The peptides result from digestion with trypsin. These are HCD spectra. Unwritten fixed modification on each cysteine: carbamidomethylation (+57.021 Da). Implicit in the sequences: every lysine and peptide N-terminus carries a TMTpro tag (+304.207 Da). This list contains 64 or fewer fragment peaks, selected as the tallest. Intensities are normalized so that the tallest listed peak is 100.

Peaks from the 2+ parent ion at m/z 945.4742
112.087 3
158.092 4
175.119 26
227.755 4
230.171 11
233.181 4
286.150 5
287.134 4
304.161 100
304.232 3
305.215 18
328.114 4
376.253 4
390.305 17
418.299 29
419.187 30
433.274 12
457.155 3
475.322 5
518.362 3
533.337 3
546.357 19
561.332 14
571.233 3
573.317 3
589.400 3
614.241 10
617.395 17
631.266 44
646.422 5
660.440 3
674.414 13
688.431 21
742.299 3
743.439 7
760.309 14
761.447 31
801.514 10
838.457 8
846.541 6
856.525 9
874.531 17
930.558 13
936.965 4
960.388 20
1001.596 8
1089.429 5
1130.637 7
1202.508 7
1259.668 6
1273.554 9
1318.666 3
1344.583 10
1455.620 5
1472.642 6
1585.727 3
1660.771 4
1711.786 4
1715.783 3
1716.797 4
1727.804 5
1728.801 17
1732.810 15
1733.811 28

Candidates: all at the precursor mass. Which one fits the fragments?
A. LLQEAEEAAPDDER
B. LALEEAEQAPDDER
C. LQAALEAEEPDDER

(C)
b and y ions matched to peaks: 7 for A, 7 for B and 20 for C.

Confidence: 0.99
Ion assignments:
m/z 112.087: imm. R-NH3
m/z 158.092: y1-NH3
m/z 175.119: y1
m/z 286.150: y2-H2O
m/z 287.134: y2-NH3
m/z 304.161: y2
m/z 305.215: tag ion
m/z 328.114: int(PDD)
m/z 390.305: a1
m/z 418.299: b1
m/z 419.187: y3
m/z 457.155: int(EPDD)
m/z 518.362: a2
m/z 546.357: b2
m/z 589.400: a3
m/z 614.241: y5-NH3
m/z 617.395: b3
m/z 631.266: y5
m/z 688.431: b4
m/z 742.299: y6-H2O
m/z 760.309: y6
m/z 801.514: b5
m/z 930.558: b6
m/z 936.965: prec-NH3²⁺
m/z 960.388: y8
m/z 1001.596: b7
m/z 1089.429: y9
m/z 1130.637: b8
m/z 1202.508: y10
m/z 1259.668: b9
m/z 1273.554: y11
m/z 1344.583: y12
m/z 1455.620: y13-NH3
m/z 1472.642: y13